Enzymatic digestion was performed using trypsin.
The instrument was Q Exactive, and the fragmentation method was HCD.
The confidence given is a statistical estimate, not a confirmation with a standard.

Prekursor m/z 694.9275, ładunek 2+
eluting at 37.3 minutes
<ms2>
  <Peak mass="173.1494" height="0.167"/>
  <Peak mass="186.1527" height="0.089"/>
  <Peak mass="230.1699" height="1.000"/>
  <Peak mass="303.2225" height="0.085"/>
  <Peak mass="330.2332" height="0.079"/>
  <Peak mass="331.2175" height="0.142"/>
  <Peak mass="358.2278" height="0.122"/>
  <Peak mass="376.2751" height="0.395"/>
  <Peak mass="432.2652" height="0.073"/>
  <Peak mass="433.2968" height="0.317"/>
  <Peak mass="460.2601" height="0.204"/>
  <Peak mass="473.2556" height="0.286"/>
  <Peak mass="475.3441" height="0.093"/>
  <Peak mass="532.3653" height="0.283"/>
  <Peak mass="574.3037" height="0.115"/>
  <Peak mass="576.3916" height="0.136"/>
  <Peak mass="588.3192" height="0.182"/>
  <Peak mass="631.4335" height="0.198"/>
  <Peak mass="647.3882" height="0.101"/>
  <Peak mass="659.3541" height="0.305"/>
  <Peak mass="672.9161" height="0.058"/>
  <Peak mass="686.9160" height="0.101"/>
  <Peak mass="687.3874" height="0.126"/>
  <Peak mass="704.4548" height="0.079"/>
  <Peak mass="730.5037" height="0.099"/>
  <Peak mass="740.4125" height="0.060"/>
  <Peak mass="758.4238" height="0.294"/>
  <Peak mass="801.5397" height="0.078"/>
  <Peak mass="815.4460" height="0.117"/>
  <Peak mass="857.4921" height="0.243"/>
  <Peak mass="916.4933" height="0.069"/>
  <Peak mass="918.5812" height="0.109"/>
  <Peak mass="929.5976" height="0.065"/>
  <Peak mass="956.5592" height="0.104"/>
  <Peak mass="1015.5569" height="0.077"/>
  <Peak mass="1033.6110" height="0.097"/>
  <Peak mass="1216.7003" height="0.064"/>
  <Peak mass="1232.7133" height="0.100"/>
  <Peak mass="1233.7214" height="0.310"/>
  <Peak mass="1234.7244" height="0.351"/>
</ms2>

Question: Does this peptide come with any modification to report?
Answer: Yes - a TMT 6/10/11-plex tag on the N-terminus and a TMT 6/10/11-plex tag on K9.

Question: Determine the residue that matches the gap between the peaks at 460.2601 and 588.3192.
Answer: Gap 128.0591: glutamine (Q), residue mass 128.0586.

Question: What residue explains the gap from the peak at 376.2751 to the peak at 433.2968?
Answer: Observed difference: 57.0217. Matching residue: glycine (G). Residue mass: 57.0215.

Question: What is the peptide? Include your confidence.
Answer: (+229.16)-TEQAVVVGK(+229.16)
Match confidence: confident
Other possibilities: none

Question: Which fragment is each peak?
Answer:
376.2751: y1
433.2968: y2
532.3653: y3
631.4335: y4
730.5037: y5
801.5397: y6
929.5976: y7
331.2175: b1
460.2601: b2
588.3192: b3
659.3541: b4
758.4238: b5
857.4921: b6
956.5592: b7
740.4125: b5-H2O
303.2225: a1
432.2652: a2
230.1699: cleaved tag

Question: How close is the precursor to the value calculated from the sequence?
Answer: The computed m/z is 694.9293; the error is therefore -2.6 ppm.